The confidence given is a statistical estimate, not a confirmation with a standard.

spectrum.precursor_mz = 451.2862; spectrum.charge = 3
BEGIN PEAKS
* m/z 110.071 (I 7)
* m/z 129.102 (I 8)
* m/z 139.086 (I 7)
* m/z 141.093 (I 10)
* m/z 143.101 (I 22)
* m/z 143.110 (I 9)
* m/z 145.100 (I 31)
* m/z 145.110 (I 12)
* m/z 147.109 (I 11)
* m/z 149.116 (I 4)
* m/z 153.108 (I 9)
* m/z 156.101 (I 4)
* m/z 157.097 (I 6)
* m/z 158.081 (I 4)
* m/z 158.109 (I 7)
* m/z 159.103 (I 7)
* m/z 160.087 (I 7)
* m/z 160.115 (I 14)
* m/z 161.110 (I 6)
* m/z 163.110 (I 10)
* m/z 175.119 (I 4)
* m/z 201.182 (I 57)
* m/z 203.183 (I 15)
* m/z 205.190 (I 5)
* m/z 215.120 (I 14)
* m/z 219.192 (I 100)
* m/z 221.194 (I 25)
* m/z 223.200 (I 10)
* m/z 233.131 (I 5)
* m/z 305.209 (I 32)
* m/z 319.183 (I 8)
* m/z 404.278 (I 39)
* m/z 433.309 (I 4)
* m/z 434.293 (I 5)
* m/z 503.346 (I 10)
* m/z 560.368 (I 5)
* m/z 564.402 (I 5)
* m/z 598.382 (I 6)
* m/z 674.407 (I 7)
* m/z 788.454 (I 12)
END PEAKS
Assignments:
564.402  y2 +LK[+304.2054]
404.278  b1 +[+304.2054]-V
503.346  b2 +V
560.368  b3 +G
674.407  b4 +N
788.454  b5 +N
434.293  y1-NH3
305.209  tag ion
Match: [+304.2054]-VVGNNLK[+304.2054] (0.90)
Modifications: an iTRAQ 8-plex tag on the N-terminus and an iTRAQ 8-plex tag on K7; Monoisotopic mass: 1350.8445 Da; Precursor mass error: -5.7 ppm; Backbone bonds with an ion: 5 of 6; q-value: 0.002; Order not fixed by the main ion series: L6-K7

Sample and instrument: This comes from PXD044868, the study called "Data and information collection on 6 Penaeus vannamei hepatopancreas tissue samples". The sample was prepared from Penaeus vannamei. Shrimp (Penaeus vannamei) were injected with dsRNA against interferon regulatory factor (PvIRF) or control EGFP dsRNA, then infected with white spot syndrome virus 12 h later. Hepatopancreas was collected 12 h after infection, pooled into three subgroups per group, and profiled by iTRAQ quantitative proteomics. The sample: material: hepatopancreas; treatment: white spot syndrome virus infection; time: 12 h post infection. Protease: trypsin. Spectra were acquired on Q Exactive HF.